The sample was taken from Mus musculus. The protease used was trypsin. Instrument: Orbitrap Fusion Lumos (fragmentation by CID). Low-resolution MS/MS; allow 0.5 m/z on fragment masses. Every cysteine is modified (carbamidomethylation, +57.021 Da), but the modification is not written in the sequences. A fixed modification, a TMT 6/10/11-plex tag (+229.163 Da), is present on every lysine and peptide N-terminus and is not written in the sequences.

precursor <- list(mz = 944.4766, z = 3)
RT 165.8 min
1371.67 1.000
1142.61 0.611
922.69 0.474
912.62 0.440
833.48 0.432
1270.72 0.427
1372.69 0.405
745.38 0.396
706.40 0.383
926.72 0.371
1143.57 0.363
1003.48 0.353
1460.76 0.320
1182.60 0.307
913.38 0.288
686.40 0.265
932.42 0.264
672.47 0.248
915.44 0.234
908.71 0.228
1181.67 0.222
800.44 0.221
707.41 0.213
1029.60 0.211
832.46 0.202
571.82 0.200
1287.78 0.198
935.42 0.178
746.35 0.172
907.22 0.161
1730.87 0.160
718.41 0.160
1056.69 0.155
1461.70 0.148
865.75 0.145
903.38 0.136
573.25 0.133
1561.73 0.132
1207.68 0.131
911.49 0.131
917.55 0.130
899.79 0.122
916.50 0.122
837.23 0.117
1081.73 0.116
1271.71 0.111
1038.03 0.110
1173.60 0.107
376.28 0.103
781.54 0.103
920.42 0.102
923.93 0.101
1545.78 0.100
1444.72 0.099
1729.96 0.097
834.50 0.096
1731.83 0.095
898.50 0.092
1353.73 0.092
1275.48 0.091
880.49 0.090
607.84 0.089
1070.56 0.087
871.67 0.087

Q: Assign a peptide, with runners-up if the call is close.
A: ETLVQDNIQW(+3.99)PTGLAVDYHNER
Conf.: high

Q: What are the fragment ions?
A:
ion	m/z
y5	718.41
y6	833.48
y7	932.42
y8	1003.48
y10	1173.60
y12	1371.67
y12²⁺	686.40
y13	1561.73
y13²⁺	781.54
b3	573.25
b4	672.47
b5	800.44
b7	1029.60
b8	1142.61
b8²⁺	571.82
b9	1270.72
b10	1460.76
b19²⁺	1207.68
b6-NH3	898.50
b6 or y7-NH3	915.44
y6 M+1	834.50
b8 M+1	1143.57
b9 M+1	1271.71
y12 M+1	1372.69
b10 M+1	1461.70

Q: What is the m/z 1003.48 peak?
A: m/z 1003.48 is identified as y8, representing the last 8 residues (AVDYHNER), charge 1+.